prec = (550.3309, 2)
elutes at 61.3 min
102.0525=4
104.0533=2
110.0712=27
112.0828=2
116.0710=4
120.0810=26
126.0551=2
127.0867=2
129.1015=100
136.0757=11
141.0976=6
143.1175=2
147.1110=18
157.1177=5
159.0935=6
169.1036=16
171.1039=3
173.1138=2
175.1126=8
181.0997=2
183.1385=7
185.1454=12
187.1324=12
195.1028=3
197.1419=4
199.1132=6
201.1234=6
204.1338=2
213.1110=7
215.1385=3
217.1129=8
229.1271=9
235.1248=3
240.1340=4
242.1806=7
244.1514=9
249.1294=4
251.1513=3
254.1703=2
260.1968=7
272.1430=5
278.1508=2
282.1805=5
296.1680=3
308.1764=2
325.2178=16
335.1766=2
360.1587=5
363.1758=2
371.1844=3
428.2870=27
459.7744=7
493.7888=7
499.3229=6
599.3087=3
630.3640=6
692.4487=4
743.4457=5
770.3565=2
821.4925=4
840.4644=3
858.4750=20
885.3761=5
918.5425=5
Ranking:
1. LKDLMAPAIK (0.99)
Theoretical neutral mass: 1098.6471 Da | Error: +0.1 ppm | Intensity explained: 39% | Cleavages seen: 8 of 9 | Residues whose order the peaks leave open: P7-A8
Ions assigned: {"y1-H2O": 129.1015, "y4": 428.2870, "y8": 858.4750, "y1": 147.1110, "y2": 260.1968, "y9++": 493.7888, "y5": 499.3229, "y6": 630.3640, "y7": 743.4457, "b8": 840.4644, "M immonium": 104.0533}

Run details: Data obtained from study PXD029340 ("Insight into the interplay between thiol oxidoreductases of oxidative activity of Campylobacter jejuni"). The biological material was derived from Campylobacter jejuni subsp. jejuni 81116. Conditions of this sample: strain: 81116; genome: CP000814; material: cells; extract: periplasmic proteins (osmotic shock, TCA precipitation); medium: BHI with 5% fetal bovine serum; time: 16-18 h; setting: microaerobic, 37 °C. The proteins had been digested by trypsin. Measurements were performed with Q Exactive as the instrument.